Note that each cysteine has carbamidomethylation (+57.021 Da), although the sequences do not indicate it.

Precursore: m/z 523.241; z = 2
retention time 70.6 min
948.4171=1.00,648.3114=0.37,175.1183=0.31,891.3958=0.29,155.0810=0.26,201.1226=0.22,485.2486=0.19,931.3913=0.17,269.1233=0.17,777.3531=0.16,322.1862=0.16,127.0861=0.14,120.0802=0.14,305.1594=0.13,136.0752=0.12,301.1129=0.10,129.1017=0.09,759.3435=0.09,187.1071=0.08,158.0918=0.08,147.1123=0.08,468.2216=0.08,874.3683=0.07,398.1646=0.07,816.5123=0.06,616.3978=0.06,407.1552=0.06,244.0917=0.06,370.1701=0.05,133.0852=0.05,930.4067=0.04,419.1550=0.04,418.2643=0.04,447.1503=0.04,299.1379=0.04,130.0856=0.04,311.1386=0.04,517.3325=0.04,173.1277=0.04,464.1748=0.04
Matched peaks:
y1: 175.1183
y2: 322.1862
y3: 485.2486
y4: 648.3114
y5: 777.3531
y6: 891.3958
y7: 948.4171
b2: 155.0810
b3: 269.1233
b4: 398.1646
y1-NH3: 158.0918
y2-NH3: 305.1594
y3-NH3: 468.2216
y5-H2O: 759.3435
y6-NH3: 874.3683
y7-H2O: 930.4067
y7-NH3: 931.3913
a2: 127.0861
a4: 370.1701
int(NE): 244.0917
int(GNE): 301.1129
int(YF): 311.1386
int(NEY): 407.1552
int(GNEY): 464.1748
imm F: 120.0802
imm Y: 136.0752
Assignment: PGNEYYFR (prob. 99%)
Modifications: none | Formula: C49H64N12O14 | Monoisotopic mass: 1044.4665 Da | Bond coverage: 7 of 7 | Source protein: Titin (TTN, Q8WZ42) | Taxon: Homo sapiens

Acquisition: The sample material stems from Homo sapiens. The sample: clinical group: histologically normal; time: adult; material: heart; extract: SDS-PAGE gel protein fractionation; method: gel fractionation, LTQ Orbitrap Elite; fraction: 04. Dissociation method: HCD.